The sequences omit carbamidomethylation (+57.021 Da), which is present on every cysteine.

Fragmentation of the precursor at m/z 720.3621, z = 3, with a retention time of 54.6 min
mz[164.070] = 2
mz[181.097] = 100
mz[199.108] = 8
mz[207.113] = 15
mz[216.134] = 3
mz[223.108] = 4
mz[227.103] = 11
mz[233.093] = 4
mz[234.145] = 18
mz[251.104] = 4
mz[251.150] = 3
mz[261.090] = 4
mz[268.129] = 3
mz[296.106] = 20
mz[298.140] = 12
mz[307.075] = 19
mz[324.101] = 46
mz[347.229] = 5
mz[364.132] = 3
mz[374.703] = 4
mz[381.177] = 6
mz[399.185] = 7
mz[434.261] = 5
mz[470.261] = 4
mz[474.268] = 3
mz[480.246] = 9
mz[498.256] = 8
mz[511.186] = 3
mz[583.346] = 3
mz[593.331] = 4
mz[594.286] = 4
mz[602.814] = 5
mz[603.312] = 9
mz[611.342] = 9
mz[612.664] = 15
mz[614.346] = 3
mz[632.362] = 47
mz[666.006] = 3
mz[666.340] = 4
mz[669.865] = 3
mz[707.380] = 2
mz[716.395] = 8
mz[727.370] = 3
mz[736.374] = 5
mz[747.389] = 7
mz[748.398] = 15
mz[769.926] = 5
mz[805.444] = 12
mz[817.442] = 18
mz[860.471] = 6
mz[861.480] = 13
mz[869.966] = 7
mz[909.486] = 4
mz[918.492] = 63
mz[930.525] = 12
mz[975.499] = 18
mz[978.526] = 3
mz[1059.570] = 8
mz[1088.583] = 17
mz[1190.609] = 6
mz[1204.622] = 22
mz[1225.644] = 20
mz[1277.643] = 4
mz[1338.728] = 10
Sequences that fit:
#1 YCPEATVLHIDIDPTSISK - almost certain
PTMs: only the fixed ones | Molecular formula: C95H151N23O32S | Precursor mass error: +1.3 ppm | Share of listed intensity explained: 68% | Precursor neutral mass: 2158.064 Da
Annotated peaks:
  234.145 y2+
  347.229 y3+
  434.261 y4+
  632.362 y6+
  747.389 y7+
  860.471 y8+
  975.499 y9+
  1088.583 y10+
  1225.644 y11+
  1338.728 y12+
  669.865 y12++
  769.926 y14++
  805.444 y15++
  869.966 y16++
  918.492 y17++
  612.664 y17+++
  666.006 y18+++
  324.101 b2+
  216.134 y2-H2O+
  614.346 y6-H2O+
  909.486 y17-H2O++
  296.106 a2+
  181.097 internal PT-H2O
  199.108 internal PT
  227.103 internal PE
  251.150 internal LH
  298.140 internal PEA
  399.185 internal PEAT
  498.256 internal PEATV
  611.342 internal PEATVL
  666.340 y18+++ M+1
Likely interfering peptide: YSMELTLEEAVR (2+), giving b2+ 251.104, y4+ 474.268, b4+ 511.186, y5+ 603.312, y6+ 716.395, y7+ 817.442, y8+ 930.525, y9+ 1059.570, y10+ 1190.609, y11+ 1277.643

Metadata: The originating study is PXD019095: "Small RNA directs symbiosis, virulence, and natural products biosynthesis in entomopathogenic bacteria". In terms of species, the sample is from Photorhabdus laumondii. Peptides were generated by digestion with trypsin. Which instrument? Q Exactive.